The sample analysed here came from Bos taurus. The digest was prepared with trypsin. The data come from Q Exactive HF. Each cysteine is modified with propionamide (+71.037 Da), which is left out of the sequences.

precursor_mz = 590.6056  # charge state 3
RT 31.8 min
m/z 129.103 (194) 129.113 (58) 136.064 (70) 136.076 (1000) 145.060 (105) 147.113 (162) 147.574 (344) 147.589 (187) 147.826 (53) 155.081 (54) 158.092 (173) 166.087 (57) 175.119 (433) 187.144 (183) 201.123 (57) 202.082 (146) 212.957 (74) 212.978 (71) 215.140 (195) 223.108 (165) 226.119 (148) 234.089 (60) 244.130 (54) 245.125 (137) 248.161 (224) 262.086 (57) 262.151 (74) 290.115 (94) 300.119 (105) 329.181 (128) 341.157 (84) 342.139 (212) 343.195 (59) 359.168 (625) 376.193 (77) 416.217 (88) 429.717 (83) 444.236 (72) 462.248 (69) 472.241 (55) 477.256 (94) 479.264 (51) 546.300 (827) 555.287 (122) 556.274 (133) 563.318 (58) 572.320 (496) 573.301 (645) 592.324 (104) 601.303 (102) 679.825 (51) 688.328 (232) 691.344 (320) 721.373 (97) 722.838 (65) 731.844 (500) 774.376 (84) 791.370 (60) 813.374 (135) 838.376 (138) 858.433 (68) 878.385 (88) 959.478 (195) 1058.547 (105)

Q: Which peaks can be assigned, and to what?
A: 147.113 is y1, 248.161 is y2, 592.324 is y6, 721.373 is y7, 858.433 is y8, 429.717 is y8 2+, 959.478 is y9, 1058.547 is y10, 601.303 is y11 2+, 688.328 is y12 2+, 731.844 is y13 2+, 813.374 is y14 2+, 145.060 is b2, 129.103 is y1-H2O, 679.825 is y12-NH3 2+, 722.838 is y13-H2O 2+, 290.115 is b3-H2O, 136.076 is imm(Y)

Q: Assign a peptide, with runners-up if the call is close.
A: {"GSYSCE[Methyl]VTHEGSTVTK": "probable"}

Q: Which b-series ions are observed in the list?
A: b2.

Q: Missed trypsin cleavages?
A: There are none.

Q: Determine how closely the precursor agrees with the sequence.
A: Expected m/z 590.6052; deviation +0.7 ppm.